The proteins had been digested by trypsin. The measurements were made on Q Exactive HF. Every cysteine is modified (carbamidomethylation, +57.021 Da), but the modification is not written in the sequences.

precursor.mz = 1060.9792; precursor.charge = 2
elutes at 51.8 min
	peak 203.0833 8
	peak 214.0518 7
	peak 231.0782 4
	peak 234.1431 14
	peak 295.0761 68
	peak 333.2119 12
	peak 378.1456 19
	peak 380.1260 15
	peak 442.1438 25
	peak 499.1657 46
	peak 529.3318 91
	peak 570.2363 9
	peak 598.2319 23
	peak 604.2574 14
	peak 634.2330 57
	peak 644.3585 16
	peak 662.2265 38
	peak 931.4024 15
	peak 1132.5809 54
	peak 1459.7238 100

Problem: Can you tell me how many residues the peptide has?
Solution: Number of residues: 18.

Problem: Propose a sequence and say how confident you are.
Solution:
  M(ox)M(ox)FGYPTEPYEVDPVVSK	99%

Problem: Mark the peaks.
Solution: 1459.7238 (y13); 529.3318 (y5); 295.0761 (b2); 634.2330 (a5); 1132.5809 (y10); 499.1657 (b4); 662.2265 (b5); 442.1438 (b3); 598.2319 (b5-64); 378.1456 (b3-64); 644.3585 (y6); 604.2574 (int(PYEVD)); 234.1431 (y2); 333.2119 (y3); 231.0782 (b2-64)

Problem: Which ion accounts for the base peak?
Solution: m/z 1459.7238 is identified as y13, representing the last 13 residues (PTEPYEVDPVVSK), charge 1+.

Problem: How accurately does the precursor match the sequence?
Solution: theoretical_mz=1060.9814; error=-2.1 ppm.

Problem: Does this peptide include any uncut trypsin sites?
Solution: No site was missed.

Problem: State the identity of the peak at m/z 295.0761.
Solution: The ion b2 gives the peak at m/z 295.0761; it corresponds to the first 2 residues (MM), charge 1+.